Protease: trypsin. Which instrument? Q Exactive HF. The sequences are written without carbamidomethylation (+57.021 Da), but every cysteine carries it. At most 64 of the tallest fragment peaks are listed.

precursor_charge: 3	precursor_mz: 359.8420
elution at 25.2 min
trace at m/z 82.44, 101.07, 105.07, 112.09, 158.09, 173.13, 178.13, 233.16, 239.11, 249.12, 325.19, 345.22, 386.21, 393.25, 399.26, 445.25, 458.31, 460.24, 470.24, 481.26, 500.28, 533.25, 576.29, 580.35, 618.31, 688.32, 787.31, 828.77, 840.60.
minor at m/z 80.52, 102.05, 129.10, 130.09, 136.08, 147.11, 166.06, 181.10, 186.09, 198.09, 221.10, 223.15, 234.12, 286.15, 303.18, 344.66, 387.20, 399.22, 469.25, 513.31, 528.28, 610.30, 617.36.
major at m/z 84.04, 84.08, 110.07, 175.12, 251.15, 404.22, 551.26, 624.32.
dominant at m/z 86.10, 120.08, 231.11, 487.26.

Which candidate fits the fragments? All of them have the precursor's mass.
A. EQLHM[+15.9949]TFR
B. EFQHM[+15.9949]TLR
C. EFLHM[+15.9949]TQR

Answer C: EFLHM[+15.9949]TQR.

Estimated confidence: near certain, 99%
Fragment matches:
175.12,y1
303.18,y2
404.22,y3
551.26,y4
688.32,y5
344.66,y5^2
158.09,y1-NH3
286.15,y2-NH3
386.21,y3-H2O
387.20,y3-NH3
487.26,y4-CH4SO
533.25,y4-H2O
624.32,y5-CH4SO
610.30,b5-CH4SO
102.05,a1
249.12,a2
223.15,internal LH-CO
251.15,internal LH
84.04,imm E-H2O
86.10,imm L/I
101.07,imm Q
110.07,imm H
112.09,imm R-NH3
120.08,imm F